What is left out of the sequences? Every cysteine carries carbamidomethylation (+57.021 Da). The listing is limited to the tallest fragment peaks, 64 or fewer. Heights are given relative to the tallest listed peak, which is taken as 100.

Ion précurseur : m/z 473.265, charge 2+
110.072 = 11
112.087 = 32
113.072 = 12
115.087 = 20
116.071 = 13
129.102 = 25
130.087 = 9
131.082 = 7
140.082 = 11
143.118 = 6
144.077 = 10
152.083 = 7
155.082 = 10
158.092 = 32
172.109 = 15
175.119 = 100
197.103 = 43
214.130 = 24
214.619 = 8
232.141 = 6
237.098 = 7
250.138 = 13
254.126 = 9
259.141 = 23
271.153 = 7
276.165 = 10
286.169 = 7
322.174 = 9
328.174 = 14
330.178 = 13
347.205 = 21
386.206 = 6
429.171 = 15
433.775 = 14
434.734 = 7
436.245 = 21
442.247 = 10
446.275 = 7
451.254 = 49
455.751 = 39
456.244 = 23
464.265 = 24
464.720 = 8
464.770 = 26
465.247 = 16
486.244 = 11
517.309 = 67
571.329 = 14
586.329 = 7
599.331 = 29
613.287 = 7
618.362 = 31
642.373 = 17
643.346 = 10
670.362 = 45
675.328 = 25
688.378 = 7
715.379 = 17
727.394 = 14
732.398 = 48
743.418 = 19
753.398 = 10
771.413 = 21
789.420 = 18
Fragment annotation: immonium R-NH3 (112.09); y1-NH3+ (158.09); y1+ (175.12); b2-NH3+ (197.10); b2+ (214.13); y2-NH3+ (259.14); internal RN (271.15); y2+ (276.17); b3+ (328.17); y3-NH3+ (330.18); y3+ (347.21); b8++ (386.21); y8-NH3++ (436.25); precursor-H2O++ (464.27); precursor-H2O++ iso1 (464.77); b5+ (486.24); y5+ (517.31); a6+ (571.33); b6+ (599.33); y6+ (618.36); a7+ (642.37); b7+ (670.36); y7-NH3+ (715.38); y7+ (732.40); a8+ (743.42); b8-H2O+ (753.40); b8+ (771.41)
Peptide: GRNTGIATR
ID confidence: firm
Other possibilities: none
Formula: C37H68N16O13; Monoisotopic mass: 944.5152 Da; Share of listed intensity explained: 60%; Bond coverage: 7 of 8; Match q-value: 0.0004; Measured neutral mass: 944.515 Da

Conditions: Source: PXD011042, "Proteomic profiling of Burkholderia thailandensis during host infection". Organisms in this study: Homo sapiens and Burkholderia thailandensis. The sample: extract: total lysate (input); fraction: gel band 10. Proteins were proteolysed with trypsin. Instrument: Q Exactive.